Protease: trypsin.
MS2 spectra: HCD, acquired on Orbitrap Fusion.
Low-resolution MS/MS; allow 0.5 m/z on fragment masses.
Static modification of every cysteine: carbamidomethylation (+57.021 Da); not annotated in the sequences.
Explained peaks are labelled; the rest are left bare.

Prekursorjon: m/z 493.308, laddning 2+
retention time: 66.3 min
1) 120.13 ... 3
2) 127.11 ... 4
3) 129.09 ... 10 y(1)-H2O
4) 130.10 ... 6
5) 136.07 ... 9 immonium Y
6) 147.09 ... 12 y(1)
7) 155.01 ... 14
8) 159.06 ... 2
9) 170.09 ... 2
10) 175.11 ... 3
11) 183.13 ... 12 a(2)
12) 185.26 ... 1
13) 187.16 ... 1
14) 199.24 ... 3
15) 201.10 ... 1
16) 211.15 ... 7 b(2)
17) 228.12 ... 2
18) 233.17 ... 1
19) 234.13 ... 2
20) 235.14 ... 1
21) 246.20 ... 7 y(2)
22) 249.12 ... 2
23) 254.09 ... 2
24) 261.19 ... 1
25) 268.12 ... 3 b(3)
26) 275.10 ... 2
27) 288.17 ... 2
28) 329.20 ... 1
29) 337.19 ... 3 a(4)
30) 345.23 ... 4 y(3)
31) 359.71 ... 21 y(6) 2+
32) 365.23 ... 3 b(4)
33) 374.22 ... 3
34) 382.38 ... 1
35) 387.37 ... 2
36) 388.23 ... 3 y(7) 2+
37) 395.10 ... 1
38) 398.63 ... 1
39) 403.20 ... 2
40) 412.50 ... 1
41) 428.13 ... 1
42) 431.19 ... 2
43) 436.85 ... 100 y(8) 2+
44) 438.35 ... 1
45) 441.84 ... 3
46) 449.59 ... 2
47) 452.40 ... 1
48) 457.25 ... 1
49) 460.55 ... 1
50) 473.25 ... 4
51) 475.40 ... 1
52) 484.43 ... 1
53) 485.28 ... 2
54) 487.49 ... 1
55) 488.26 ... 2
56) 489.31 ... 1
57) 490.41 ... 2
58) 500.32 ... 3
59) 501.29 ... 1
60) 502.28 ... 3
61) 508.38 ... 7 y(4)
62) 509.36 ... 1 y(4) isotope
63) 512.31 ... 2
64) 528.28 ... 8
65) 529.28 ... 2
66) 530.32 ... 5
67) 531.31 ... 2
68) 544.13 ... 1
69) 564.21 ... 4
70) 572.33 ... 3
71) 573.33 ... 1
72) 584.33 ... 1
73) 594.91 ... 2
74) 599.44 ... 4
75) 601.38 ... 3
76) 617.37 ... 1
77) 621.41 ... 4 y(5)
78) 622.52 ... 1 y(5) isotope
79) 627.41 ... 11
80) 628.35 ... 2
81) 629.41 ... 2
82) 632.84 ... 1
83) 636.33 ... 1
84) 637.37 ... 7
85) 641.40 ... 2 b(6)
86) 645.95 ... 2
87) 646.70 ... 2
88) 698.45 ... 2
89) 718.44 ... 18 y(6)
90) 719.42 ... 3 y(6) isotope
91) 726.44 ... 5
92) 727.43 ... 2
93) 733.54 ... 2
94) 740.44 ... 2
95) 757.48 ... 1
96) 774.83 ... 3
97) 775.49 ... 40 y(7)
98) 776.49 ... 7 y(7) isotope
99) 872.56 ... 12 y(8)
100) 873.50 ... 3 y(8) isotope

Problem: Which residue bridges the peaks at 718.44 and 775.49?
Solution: The peaks are 57.05 apart, matching glycine (G) with residue mass 57.02.

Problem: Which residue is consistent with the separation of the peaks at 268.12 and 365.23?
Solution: The distance between the peaks is 97.11, which fits the residue mass of proline (P), 97.05.

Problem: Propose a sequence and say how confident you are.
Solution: LPGPLYVVK
How sure: 0.99
Close rivals: none

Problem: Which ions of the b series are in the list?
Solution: b2, b3, b4 and b6.

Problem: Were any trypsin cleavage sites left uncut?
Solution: Zero missed sites.

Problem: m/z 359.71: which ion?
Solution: m/z 359.71 is assigned as y(6) 2+, that is, the last 6 residues (PLYVVK), charge 2+.

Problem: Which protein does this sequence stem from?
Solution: Succinate--CoA ligase [ADP-forming] subunit beta (sucC, B5ZSR9, Rhizobium leguminosarum), residues 38 to 46 (other genes whose proteins hold it: 2).